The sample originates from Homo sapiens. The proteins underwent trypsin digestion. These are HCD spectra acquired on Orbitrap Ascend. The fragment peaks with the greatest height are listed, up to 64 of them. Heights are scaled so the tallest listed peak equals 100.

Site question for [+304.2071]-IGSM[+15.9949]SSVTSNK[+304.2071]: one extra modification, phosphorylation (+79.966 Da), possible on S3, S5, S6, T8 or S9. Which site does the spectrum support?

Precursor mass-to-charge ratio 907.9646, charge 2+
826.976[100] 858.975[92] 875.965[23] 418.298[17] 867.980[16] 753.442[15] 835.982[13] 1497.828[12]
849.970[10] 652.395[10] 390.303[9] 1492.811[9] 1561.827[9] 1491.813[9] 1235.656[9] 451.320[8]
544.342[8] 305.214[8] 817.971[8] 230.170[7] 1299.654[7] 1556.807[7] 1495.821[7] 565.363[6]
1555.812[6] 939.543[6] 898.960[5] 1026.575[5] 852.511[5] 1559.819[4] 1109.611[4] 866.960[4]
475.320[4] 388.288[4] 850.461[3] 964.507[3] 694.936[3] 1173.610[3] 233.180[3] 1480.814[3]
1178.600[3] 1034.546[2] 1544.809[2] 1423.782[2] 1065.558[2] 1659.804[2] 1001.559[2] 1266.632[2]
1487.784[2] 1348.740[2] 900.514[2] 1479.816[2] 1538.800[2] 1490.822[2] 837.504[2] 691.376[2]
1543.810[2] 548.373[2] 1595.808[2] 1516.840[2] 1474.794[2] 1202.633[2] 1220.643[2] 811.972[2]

The signal assigned to y7 at 1026.575 and y8 at 1173.610 is compatible with S3 and not with S5. Compatible with y6 at 939.543, y7 at 1026.575 and y8 at 1173.610: S3. Not compatible: S6. Ion(s) y4 at 753.442, y6 at 939.543 and y7 at 1026.575: match for S3, no match for T8. [+304.2071]-IGS[+79.9663]M[+15.9949]SSVTSNK[+304.2071], modified at S3.

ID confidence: 0.99
Labelled peaks: 305.214 -> tag ion, 390.303 -> a1, 418.298 -> b1, 451.320 -> y1, 475.320 -> b2, 544.342 -> b3-H3PO4, 565.363 -> y2, 652.395 -> y3, 691.376 -> b4-H3PO4, 753.442 -> y4, 852.511 -> y5, 858.975 -> parent-H3PO4^2, 875.965 -> parent-CH4SO^2, 898.960 -> parent-H2O^2, 939.543 -> y6, 964.507 -> b7-H3PO4, 1026.575 -> y7, 1065.558 -> b8-H3PO4, 1109.611 -> y8-CH4SO, 1173.610 -> y8, 1266.632 -> b10-H3PO4, 1299.654 -> y10-H3PO4